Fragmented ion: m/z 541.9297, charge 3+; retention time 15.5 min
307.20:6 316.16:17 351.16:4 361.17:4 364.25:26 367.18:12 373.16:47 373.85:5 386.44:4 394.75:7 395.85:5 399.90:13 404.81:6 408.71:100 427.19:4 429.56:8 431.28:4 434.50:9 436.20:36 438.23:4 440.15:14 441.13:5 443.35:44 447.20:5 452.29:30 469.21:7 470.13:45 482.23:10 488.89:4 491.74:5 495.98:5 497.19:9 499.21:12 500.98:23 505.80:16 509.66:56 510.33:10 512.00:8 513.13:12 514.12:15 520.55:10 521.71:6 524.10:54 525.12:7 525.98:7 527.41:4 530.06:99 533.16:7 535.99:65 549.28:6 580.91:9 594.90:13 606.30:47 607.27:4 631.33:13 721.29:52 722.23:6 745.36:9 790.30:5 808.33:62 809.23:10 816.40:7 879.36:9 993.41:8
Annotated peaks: y3 +C[Carbamidomethyl]TR = 436.20 | y4 +L = 549.28 | y5 +G = 606.30 | y6 +D = 721.29 | y6++ = 361.17 | y7 +S = 808.33 | y7++ = 404.81 | y8 +A = 879.36 | y8++ = 440.15 | y9 +N = 993.41 | y9++ = 497.19 | b1 +[TMT6plex]-H = 367.18 | b3 +YT = 631.33 | b3++ = 316.16 | b4 +N = 745.36 | b4++ = 373.16 | b5 +A = 816.40 | b5++ = 408.71 | b6++ +S = 452.29 | b7++ +D = 509.66 | b9++ +GL = 594.90 | y7-H2O = 790.30 | b6-H2O++ = 443.35 | p-H2O+++ = 535.99 | y5 13C = 607.27 | y6 13C = 722.23 | y7 13C = 809.23
First choice: [TMT6plex]-HYTNASDGLC[Carbamidomethyl]TR
Confidence in the match: 0.99
Modifications: a TMT 6/10/11-plex tag on the N-terminus and carbamidomethylation on C10
Formula: C64[13C]4H107N20[15N]O23S
Explained intensity: 59%
Residues whose order the peaks leave open: Y2-T3, C10-R12

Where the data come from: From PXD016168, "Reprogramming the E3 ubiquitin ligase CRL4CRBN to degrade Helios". Derived from Homo sapiens. Sample conditions: run type: fraction series; strain: Jurkat; material: cells; health: T-cell acute lymphoblastic leukemia cell line; time: 4 hours; tmt channels: vehicle (DMSO) x3, ALV1 1 µM, ALV2 1 µM; fraction: 7. Digestion: trypsin. The mass spectrometer used was Orbitrap Fusion Lumos, with CID as the fragmentation method. Fragment m/z values are accurate only to about 0.5.